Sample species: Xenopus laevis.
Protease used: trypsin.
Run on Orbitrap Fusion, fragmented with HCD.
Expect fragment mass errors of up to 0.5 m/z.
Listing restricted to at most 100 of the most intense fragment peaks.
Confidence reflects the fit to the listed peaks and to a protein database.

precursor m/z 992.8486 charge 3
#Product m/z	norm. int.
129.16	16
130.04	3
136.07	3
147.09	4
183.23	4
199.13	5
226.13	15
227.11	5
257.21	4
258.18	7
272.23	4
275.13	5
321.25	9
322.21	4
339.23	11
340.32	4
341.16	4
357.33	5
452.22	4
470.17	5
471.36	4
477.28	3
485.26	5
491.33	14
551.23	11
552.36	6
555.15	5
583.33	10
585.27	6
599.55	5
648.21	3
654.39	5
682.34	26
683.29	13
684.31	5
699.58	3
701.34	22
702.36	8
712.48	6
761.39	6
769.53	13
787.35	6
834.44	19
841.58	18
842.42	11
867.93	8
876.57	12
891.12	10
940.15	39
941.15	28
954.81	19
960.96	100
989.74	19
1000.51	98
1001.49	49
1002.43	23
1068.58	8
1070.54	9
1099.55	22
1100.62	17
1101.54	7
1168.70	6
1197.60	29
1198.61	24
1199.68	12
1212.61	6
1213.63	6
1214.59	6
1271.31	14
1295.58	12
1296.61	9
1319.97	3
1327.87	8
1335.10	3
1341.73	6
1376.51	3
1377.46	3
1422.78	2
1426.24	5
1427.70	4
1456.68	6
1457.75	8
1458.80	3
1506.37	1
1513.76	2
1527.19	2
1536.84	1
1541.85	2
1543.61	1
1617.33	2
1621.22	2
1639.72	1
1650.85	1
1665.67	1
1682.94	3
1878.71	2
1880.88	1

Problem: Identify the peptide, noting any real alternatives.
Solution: KPLPDHVS(+79.97)IVEPKDEIVPTTPISEQK 95%

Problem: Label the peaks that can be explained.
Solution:
- y9, 1000.51
- y9 M+1, 1001.49
- b11-H3PO4, 1197.60
- b11-H3PO4 M+1, 1198.61
- y6, 701.34
- y10, 1099.55
- b15-H3PO4++, 834.44
- y15++, 841.58
- y10 M+1, 1100.62
- y1-H2O or y2-H2O++, 129.16
- b2, 226.13
- y4, 491.33
- y22++, 1271.31
- b14-H3PO4++, 769.53
- b11, 1295.58
- b3, 339.23
- b5, 551.23
- b11 M+1, 1296.61
- b3-H2O, 321.25
- b10-H3PO4, 1068.58
- y6 M+1, 702.36
- y2-NH3, 258.18
- y21++, 1213.63
- b7, 787.35
- b13++, 761.39
- y13, 1456.68
- y12, 1341.73
- y11, 1212.61
- b11-H3PO4++, 599.55
- y2, 275.13
- b9-H3PO4++, 485.26
- y1, 147.09
- y8++, 452.22
- y2-H2O, 257.21
- b13-H3PO4, 1422.78

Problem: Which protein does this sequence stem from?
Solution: Small ribosomal subunit protein uS3A (rps3-a, P02350), residues 202 to 227 (shared; other genes: 2).

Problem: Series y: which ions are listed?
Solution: y1, y2, y4, y6, y8, y9, y10, y11, y12, y13, y15, y21 and y22.

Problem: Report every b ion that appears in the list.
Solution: b2, b3, b5, b7, b11 and b13.

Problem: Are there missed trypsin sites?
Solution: Cleavage was missed after K13, for a total of 1.